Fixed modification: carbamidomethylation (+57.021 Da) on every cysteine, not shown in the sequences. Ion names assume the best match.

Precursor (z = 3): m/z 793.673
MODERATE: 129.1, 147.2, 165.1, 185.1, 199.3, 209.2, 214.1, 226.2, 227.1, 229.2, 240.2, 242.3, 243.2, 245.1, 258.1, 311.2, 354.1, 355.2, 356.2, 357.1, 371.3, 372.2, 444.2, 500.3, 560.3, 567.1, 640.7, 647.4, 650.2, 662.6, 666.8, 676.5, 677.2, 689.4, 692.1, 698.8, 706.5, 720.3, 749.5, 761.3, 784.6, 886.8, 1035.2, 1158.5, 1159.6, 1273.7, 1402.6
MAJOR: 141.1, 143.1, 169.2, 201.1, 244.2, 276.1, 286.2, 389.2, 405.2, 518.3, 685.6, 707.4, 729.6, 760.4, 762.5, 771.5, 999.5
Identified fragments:
  129.1 y1-H2O
  143.1 b2
  147.2 y1
  214.1 b3
  226.2 y2-H2O
  227.1 y2-NH3
  244.2 y2
  258.1 y5(2+)
  311.2 b4
  356.2 y3-NH3
  444.2 y4
  692.1 y12(2+)
  886.8 y15(2+)
  999.5 y17(2+)
  1035.2 y18(2+)
Suggested sequence: AAAPAPEEEMDECEQALAAEPK with a sodium ion in place of a proton (+21.982 Da) (unlocalised)
Confidence: 0.40
Alternatives: something unlisted (0.60)
Precursor neutral mass: 2377.997 Da

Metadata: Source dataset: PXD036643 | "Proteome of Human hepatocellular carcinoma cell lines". Organism of origin: Homo sapiens. Experimental condition: run type: fraction series; strain: HCCLM3; material: cultured cells; health: hepatocellular carcinoma; medium: DMEM with 10% fetal bovine serum; extract: whole-cell lysate tryptic peptides, high-pH reversed-phase fractionated; fraction: 1. Protease used: trypsin. Precursors were fragmented using HCD; instrument: Q Exactive HF. The fragment scans are low resolution (about ±0.5 m/z).